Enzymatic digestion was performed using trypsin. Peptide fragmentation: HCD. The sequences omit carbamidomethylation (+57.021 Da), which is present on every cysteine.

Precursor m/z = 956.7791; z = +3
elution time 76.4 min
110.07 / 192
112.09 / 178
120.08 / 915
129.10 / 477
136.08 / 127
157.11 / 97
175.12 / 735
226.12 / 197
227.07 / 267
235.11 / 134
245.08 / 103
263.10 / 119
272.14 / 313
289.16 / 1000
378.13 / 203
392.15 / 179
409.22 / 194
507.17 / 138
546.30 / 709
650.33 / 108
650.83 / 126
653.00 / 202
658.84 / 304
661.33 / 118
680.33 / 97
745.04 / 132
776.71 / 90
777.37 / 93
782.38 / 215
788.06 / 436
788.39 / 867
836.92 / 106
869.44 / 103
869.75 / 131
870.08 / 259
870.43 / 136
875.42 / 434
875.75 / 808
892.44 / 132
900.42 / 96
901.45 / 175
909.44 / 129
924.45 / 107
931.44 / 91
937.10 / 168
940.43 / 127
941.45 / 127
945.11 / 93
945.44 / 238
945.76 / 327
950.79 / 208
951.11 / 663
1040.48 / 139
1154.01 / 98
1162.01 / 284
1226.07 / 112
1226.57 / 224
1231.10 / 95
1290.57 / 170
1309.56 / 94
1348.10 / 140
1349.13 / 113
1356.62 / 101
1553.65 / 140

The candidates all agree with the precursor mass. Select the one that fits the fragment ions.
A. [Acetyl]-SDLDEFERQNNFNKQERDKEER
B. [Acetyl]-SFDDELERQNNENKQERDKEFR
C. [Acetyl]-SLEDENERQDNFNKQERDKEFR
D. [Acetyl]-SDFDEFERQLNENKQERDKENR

D

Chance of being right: 99%
Peak identities:
175.12	y1
289.16	y2
546.30	y4
661.33	y5
409.22	y6++
658.84	y10++
836.92	y13++
875.42	y20+++
245.08	b2
392.15	b3
507.17	b4
1309.56	b10
1162.01	b18++
1226.07	b19++
1290.57	b20++
157.11	y1-H2O
272.14	y2-NH3
650.33	y10-NH3++
892.44	y14-NH3++
227.07	b2-H2O
951.11	precursor-NH3+++
235.11	internal-DF-CO
263.10	internal-DF
378.13	internal-DFD
112.09	imm R-NH3
120.08	imm F
650.83	y10-NH3++ isotope
875.75	y20+++ isotope
1226.57	b19++ isotope